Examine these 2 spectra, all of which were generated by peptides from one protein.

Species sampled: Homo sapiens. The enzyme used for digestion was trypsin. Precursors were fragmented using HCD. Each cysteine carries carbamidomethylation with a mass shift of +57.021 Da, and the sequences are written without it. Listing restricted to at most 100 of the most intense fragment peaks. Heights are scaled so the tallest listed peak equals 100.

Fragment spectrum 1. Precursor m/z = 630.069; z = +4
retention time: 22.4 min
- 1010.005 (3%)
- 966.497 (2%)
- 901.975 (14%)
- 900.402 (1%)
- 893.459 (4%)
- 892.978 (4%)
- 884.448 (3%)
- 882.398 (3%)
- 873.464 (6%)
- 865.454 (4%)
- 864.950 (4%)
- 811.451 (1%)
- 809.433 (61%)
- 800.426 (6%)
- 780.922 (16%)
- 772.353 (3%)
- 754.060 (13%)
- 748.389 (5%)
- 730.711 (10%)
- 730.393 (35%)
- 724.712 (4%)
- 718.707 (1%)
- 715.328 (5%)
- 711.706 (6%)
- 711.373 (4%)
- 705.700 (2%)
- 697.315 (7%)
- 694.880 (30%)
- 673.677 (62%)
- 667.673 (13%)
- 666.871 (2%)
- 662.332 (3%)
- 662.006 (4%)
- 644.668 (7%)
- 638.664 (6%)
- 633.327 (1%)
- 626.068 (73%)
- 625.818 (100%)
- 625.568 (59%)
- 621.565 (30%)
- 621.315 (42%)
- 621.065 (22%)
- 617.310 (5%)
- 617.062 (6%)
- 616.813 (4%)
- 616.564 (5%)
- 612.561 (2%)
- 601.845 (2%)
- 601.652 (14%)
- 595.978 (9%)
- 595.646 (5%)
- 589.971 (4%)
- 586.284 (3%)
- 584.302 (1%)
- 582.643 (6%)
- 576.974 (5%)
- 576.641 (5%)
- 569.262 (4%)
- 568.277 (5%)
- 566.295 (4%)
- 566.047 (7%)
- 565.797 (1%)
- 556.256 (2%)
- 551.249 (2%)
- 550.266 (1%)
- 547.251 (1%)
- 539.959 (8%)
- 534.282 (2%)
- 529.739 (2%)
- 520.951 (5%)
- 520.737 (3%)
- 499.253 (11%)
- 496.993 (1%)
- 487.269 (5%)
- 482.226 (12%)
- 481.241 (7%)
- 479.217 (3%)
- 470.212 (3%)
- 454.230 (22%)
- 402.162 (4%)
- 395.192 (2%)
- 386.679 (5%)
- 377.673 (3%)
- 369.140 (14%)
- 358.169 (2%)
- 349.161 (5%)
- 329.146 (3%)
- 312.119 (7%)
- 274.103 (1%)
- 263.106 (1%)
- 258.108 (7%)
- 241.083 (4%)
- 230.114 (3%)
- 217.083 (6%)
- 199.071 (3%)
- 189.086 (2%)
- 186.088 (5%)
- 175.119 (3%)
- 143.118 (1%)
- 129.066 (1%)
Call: QEAGISEGQGTAGEEEEKKKQKR
Conf.: secure, 99%
Close rivals: none found
Labelled peaks: int AG at 129.07, y1 at 175.12, int GQ at 186.09, int SE-28 at 189.09, int SE-18 at 199.07, int SE at 217.08, a2 at 230.11, b2-17 at 241.08, b2 at 258.11, int SEG at 274.10, b3-17 at 312.12, b3 at 329.15, b4-17 at 369.14, int SEGQ at 402.16, b5-18 at 481.24, b5-17 at 482.23, y12(3+) at 487.27, b5 at 499.25, y13(3+) at 520.95, y14(3+) at 539.96, y21(4+) at 565.80, b6-18 at 568.28, b6-17 at 569.26, y15(3+) at 582.64, b6 at 586.28, y16(3+) at 601.65, y9(2+) at 601.85, precursor-18(4+) at 625.57, precursor-17(4+) at 625.82, precursor-17(4+) isotope at 626.07, y17(3+) at 644.67, y18(3+) at 673.68, y11(2+) at 694.88, b7-18 at 697.32, y19(3+) at 711.37, y19(3+) isotope at 711.71, b7 at 715.33, y12(2+) at 730.39, y21(3+) at 754.06, b8 at 772.35, y13(2+) at 780.92, y14-18(2+) at 800.43, y14(2+) at 809.43, y15-17(2+) at 864.95, y15-17(2+) isotope at 865.45, y15(2+) at 873.46, b9-18 at 882.40, y16-18(2+) at 892.98, y16-17(2+) at 893.46, b9 at 900.40, y16(2+) at 901.98, y17(2+) at 966.50, y18(2+) at 1010.01

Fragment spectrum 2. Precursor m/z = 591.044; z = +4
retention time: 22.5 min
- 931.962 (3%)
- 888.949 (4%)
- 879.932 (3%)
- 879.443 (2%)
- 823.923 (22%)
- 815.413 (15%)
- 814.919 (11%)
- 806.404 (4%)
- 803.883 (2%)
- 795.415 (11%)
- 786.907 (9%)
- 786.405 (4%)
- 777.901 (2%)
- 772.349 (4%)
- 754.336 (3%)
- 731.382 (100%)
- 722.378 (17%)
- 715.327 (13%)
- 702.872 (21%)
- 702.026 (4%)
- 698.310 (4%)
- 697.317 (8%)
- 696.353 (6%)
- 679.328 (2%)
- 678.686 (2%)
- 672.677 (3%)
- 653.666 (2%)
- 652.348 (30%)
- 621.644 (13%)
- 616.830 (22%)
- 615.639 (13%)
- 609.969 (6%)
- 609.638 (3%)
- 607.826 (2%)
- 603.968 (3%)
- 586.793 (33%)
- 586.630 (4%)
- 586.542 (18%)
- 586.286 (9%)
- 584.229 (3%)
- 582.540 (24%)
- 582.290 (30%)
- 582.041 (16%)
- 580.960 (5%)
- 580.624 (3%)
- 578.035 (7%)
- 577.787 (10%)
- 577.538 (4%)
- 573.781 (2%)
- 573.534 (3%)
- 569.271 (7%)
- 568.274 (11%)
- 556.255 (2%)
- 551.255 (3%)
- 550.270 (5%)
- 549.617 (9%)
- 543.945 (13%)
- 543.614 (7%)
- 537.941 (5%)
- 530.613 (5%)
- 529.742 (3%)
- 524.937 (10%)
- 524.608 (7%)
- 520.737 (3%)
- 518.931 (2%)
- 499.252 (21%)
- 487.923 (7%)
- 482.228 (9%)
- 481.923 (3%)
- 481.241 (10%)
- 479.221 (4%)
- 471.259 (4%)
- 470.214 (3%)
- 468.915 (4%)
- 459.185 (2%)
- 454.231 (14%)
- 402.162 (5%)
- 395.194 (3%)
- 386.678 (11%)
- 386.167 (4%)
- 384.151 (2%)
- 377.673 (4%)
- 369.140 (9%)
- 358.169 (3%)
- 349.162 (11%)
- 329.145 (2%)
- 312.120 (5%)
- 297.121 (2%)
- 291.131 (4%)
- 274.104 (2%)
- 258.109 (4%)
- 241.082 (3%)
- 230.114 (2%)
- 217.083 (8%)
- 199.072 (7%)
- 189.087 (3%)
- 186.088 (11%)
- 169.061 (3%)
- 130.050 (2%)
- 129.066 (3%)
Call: QEAGISEGQGTAGEEEEKKKQK
Conf.: secure, 99%
Close rivals: none found
Labelled peaks: int AG at 129.07, int GQ at 186.09, int SE-28 at 189.09, int SE-18 at 199.07, int SE at 217.08, a2 at 230.11, b2-17 at 241.08, b2 at 258.11, int SEG at 274.10, b3-17 at 312.12, b3 at 329.15, b4-17 at 369.14, b4 at 386.17, int SEGQ at 402.16, y12(3+) at 468.92, a5 at 471.26, b5-18 at 481.24, b5-17 at 482.23, y13(3+) at 487.92, b5 at 499.25, y14(3+) at 530.61, y15(3+) at 549.62, b6-18 at 568.27, b6 at 586.29, precursor-18(4+) at 586.54, precursor-17(4+) at 586.79, y10-18(2+) at 607.83, y10(2+) at 616.83, y17(3+) at 621.64, y11(2+) at 652.35, b7-18 at 697.32, y20(3+) at 702.03, y12(2+) at 702.87, b7 at 715.33, y13-18(2+) at 722.38, y13(2+) at 731.38, b8-18 at 754.34, b8 at 772.35, y14-18(2+) at 786.41, y14-17(2+) at 786.91, y14(2+) at 795.42, y15-18(2+) at 814.92, y15-17(2+) at 815.41, y15(2+) at 823.92, y16-18(2+) at 879.44, y16-17(2+) at 879.93, y17(2+) at 931.96

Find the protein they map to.
Density-regulated protein (DENR, O43583).

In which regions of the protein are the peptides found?
QEAGISEGQGTAGEEEEKKKQK (76-97), QEAGISEGQGTAGEEEEKKKQKR (76-98).

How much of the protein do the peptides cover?
Of the 198 residues in the protein, the peptides cover 23, or 12%.